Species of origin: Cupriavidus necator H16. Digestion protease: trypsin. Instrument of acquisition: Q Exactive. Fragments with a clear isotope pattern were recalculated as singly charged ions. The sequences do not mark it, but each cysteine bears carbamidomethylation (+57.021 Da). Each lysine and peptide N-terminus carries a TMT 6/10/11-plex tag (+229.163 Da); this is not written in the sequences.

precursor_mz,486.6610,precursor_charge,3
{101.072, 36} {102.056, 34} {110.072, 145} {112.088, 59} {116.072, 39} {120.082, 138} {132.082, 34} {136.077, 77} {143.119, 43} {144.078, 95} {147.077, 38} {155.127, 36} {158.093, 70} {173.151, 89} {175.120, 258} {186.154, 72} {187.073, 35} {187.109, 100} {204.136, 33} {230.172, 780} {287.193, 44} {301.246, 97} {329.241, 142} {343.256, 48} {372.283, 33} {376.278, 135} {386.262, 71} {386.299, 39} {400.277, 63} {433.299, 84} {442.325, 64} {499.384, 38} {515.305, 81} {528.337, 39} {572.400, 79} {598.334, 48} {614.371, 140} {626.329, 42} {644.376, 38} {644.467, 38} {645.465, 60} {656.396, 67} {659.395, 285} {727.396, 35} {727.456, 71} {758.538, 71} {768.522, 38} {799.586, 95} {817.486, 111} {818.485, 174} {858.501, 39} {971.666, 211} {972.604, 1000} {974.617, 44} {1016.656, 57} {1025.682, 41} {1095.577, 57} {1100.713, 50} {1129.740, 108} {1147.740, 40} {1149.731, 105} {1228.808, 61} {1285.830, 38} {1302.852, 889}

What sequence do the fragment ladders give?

The precursor is at m/z 486.6610, its charge is 3+, and its neutral mass is 1456.961 Da.

y ladder as read from the C-terminus, with water plus a proton (19.018) as the base:
y1 376.278: +357.260 = K(+229.16)
y2 433.299: +57.021 = G
y4 659.395: +226.096 = maybe E + P; order not shown
y5 1016.656: +357.261 = K(+229.16)
y6 1129.740: +113.084 = L/I
MH+ minus the last y ion: 328.23 = V with the terminal +229.16

We read the b series from the N-terminus, starting from a proton (1.007):
b1 329.241: +328.234 = V with the terminal +229.16
b2 442.325: +113.084 = L/I
b3 799.586: +357.261 = K(+229.16)
b5 1025.682: +226.096 = maybe E + P; order not shown
The gap from the last b ion to the whole peptide (MH+, less water) is 414.28, which corresponds to maybe G + K(+229.16); order not shown

Sequence with mass gaps: VLK[226.096]GK. L = Leu or Ile.

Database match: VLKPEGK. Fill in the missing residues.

226.096: PE, 226.095 by calculation
Whole peptide: calculated 1456.959 Da, measured 1456.961.

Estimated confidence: 0.98
Peaks accounted for: cleaved tag 230.172 | y_4 659.395 | b_1 329.241 | y_1 376.278 | y_6 1129.740 | a_1 301.246 | b_3 799.586 | y_2 433.299 | b_2 442.325 | y_5 1016.656 | b_5 1025.682 | imm(E) 102.056